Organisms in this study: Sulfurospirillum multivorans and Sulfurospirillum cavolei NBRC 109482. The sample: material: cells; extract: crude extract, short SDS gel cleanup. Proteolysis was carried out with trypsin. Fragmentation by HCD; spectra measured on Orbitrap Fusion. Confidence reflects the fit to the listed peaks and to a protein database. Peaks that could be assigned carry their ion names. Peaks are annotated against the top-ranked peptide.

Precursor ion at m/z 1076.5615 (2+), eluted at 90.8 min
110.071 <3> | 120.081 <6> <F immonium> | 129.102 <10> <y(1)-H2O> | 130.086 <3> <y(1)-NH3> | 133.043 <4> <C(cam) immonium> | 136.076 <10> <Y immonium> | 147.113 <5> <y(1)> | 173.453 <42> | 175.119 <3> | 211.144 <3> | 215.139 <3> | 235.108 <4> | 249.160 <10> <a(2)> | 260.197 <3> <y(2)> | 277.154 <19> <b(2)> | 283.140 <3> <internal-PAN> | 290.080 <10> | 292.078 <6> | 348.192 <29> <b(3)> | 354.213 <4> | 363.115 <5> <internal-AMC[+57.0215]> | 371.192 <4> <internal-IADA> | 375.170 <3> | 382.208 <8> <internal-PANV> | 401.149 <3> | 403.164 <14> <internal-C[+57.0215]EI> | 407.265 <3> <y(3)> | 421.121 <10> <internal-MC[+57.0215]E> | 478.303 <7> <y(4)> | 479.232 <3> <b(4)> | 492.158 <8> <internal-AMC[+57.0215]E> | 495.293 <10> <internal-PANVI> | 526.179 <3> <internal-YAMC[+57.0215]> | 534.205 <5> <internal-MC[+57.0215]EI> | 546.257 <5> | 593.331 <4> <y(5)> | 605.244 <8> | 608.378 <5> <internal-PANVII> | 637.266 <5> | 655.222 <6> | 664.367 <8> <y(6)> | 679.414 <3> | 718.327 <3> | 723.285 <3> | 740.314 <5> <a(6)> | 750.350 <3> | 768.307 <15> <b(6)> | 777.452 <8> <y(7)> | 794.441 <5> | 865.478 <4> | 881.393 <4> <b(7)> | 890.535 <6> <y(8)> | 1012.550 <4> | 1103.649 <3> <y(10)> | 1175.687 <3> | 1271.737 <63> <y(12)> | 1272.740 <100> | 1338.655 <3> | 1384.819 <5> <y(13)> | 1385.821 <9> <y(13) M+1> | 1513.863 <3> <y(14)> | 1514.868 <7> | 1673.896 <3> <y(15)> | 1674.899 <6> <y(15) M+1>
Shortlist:
1) IYAMC[+57.0215]EIPANVIIADAFLK | almost certain
Elemental formula: C99H158N22O27S2
Calculated mass: 2151.1108 Da
Precursor mass error: -1.1 ppm
Share of listed intensity explained: 57%
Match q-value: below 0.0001
Species: Sulfurospirillum multivorans
Order not fixed by the main ion series: I1-Y2, P8-A9, N10-V11